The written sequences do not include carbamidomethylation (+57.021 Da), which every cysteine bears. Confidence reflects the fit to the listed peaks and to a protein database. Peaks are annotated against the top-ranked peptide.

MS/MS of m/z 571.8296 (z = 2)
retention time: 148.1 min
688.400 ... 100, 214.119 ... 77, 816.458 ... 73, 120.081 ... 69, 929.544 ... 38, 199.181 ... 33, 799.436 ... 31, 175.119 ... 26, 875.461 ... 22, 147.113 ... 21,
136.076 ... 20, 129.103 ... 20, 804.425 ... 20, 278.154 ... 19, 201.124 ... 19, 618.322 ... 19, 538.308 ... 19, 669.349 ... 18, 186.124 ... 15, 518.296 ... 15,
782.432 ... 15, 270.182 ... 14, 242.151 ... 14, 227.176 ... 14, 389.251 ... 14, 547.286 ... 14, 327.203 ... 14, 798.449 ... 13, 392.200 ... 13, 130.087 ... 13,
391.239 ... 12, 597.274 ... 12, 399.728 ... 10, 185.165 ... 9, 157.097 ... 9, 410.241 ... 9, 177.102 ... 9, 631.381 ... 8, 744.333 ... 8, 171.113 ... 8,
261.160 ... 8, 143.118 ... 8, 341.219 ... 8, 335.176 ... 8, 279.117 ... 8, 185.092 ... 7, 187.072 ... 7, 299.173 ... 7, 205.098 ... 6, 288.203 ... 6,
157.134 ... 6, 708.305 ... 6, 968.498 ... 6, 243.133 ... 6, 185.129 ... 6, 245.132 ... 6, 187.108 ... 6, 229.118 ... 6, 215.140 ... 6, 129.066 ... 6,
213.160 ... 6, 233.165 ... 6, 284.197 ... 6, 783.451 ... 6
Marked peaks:
175.119: y1 +R
288.203: y2 +L
389.251: y3 +T
518.296: y4 +E
631.381: y5 +L
688.400: y6 +G
816.458: y7 +Q
929.544: y8 +I
214.119: b2 +(carb)-AV
327.203: b3 +I
798.449: y7-H2O
799.436: y7-NH3
399.728: y7-H2O²⁺
186.124: a2
143.118: internal GL-CO
171.113: internal GL
185.165: internal VI-CO
213.160: internal VI
215.140: internal TL
242.151: internal IQ
243.133: internal LE
299.173: internal IQG
341.219: internal VIQ
Possible sequences:
1) (carb)-AVIQGLETLR, 0.99
Chemical formula: C49H87N15O16
Calculated mass: 1141.6455 Da
Bonds covered: 8 of 9
Taxon: Homo sapiens

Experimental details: The sample is from Homo sapiens. Proteins were subjected to digestion with trypsin. The fragmentation method was HCD.